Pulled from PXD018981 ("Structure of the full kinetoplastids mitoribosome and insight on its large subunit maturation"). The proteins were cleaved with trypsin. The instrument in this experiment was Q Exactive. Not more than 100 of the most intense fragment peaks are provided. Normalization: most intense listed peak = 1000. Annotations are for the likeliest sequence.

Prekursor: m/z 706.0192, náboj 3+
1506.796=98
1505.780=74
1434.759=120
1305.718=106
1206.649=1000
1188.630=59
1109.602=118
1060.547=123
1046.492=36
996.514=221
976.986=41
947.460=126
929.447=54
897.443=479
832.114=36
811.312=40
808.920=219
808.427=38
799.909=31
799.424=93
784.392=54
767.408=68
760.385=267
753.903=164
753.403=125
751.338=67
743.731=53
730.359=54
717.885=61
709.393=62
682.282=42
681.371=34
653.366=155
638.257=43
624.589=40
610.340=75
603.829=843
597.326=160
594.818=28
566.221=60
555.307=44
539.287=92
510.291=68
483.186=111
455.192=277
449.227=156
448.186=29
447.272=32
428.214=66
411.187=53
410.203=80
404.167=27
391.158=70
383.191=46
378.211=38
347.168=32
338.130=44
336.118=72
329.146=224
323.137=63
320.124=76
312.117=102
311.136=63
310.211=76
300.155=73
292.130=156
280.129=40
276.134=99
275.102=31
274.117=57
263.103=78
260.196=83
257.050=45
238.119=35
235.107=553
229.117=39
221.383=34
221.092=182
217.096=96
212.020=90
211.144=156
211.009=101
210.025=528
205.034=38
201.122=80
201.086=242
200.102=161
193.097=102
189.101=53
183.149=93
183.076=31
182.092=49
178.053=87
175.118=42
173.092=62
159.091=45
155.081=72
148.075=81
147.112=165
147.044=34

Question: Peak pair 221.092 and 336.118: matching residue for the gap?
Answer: The gap comes to 115.026. The residue that fits is asparagine (N) with deamidation, residue mass 115.027.

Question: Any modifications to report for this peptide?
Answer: Yes, this peptide carries deamidation on N3.

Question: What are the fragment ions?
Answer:
147.11 → y1 +K
260.20 → y2 +L
510.29 → y4 +SY
597.33 → y5 +S
760.39 → y6 +Y
897.44 → y7 +H
449.23 → y7²⁺
996.51 → y8 +V
1109.60 → y9 +L
555.31 → y9²⁺
1206.65 → y10 +P
603.83 → y10²⁺
1305.72 → y11 +V
653.37 → y11²⁺
1434.76 → y12 +E
717.89 → y12²⁺
753.40 → y13²⁺ +A
976.99 → y17²⁺
221.09 → b2 +YG
336.12 → b3 +N[+0.9840]
483.19 → b4 +F
682.28 → b6 +QA
1188.63 → y10-H2O
594.82 → y10-H2O²⁺
808.43 → y14-H2O²⁺
808.92 → y14-NH3²⁺
193.10 → a2
455.19 → a4
173.09 → int(AE-CO)
183.08 → int(AE-H2O)
183.15 → int(PL-CO)
200.10 → int(QA)
201.09 → int(AE)
201.12 → int(EV-CO)
211.14 → int(PL)
229.12 → int(EV)
235.11 → int(N[+0.9840]F-CO)
263.10 → int(N[+0.9840]F)
276.13 → int(FQ)
300.16 → int(AEV)
310.21 → int(VPL)
311.14 → int(QAE-H2O)
320.12 → int(GN[+0.9840]F)
329.15 → int(QAE)
347.17 → int(FQA)
391.16 → int(N[+0.9840]FQ)
428.21 → int(QAEV)
447.27 → int(PLVH)
753.90 → y13²⁺+i

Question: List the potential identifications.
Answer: {"YGN[+0.9840]FQAEVPLVHYSSYLK": "almost certain, 99%"}

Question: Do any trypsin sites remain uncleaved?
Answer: Count: 0.

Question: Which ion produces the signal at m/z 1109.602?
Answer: That peak, m/z 1109.602, is y9: the last 9 residues (LVHYSSYLK), charge 1+.

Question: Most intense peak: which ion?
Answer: The signal at m/z 1206.649 is annotated y10: the last 10 residues (PLVHYSSYLK), charge 1+.